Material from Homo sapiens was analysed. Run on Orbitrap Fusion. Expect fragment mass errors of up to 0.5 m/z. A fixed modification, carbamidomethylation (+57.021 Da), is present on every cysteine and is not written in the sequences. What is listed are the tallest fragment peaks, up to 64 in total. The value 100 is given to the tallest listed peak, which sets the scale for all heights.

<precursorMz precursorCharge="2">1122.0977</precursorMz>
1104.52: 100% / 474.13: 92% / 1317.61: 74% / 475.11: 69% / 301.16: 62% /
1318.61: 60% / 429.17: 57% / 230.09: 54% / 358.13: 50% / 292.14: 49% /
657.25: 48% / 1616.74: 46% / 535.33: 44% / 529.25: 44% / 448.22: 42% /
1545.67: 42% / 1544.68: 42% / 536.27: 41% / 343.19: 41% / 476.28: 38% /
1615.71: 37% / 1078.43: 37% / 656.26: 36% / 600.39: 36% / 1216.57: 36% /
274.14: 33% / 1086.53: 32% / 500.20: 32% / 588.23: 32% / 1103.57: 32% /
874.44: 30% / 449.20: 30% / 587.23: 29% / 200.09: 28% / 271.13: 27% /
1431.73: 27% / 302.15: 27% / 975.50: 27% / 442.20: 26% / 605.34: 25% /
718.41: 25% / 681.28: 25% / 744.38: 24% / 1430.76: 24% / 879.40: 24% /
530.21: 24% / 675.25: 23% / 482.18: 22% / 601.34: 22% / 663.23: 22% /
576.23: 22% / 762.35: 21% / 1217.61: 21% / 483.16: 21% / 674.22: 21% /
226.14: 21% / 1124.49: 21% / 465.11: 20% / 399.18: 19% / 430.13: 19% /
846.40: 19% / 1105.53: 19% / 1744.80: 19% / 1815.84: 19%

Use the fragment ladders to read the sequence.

In neutral form, the 2+ precursor at m/z 1122.0977 has a mass of 2242.181 Da.

y ions in order from the C-terminus, measured from water plus a proton (19.018):
y2 292.14: +273.12 = a gap (could be C(+57.02) + L/I, or S + W, in either order)
y4 476.28: +184.14 = a gap (could be A + L/I, or P + S, in either order)
y5 605.34: +129.06 = E
y6 718.41: +113.07 = L/I
y7 846.40: +127.99 = K/Q
y8 975.50: +129.10 = E
y9 1103.57: +128.07 = K/Q
y10 1216.57: +113.00 = L/I
y11 1317.61: +101.04 = T
y12 1430.76: +113.15 = L/I
y13 1544.68: +113.92 = N
y14 1615.71: +71.03 = A
What remains between the final y ion and the whole peptide (MH+)? 627.48 = a gap, not read here

From the N-terminus, the b series, with one proton (1.007) as its origin:
b2 230.09: +229.08 = a gap (could be D + N, or K/Q + T, in either order)
b3 358.13: +128.04 = K/Q
b4 429.17: +71.04 = A
b5 500.20: +71.03 = A

The complement of y 1615.71 lies 128.29 from b 500.20: K/Q

Sequence with mass gaps: {229.08}(K/Q)AA(K/Q)ANLTL(K/Q)E(K/Q)LE{184.14}{273.12}. Read L as L or I.

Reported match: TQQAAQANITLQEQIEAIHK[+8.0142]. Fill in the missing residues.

Gap 229.08 -> TQ (229.106)
Gap 184.14 -> AI (184.121)
Gap 273.12 -> HK[+8.0142] (273.168)
Calculated mass 2242.180 Da; observed 2242.181 Da.

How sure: 99%
Peaks accounted for:
1317.61: y11
1318.61: y11 isotope
429.17: b4
230.09: b2
358.13: b3
292.14: y2
1616.74: y14 isotope
1545.67: y13 isotope
1544.68: y13
476.28: y4
1615.71: y14
1216.57: y10
274.14: y2-H2O
1086.53: y9-NH3
500.20: b5
1103.57: y9
587.23: y5-H2O
1431.73: y12 isotope
975.50: y8
605.34: y5
718.41: y6
681.28: b7-H2O
1430.76: y12
482.18: b5-H2O
1217.61: y10 isotope
430.13: b4 isotope
846.40: y7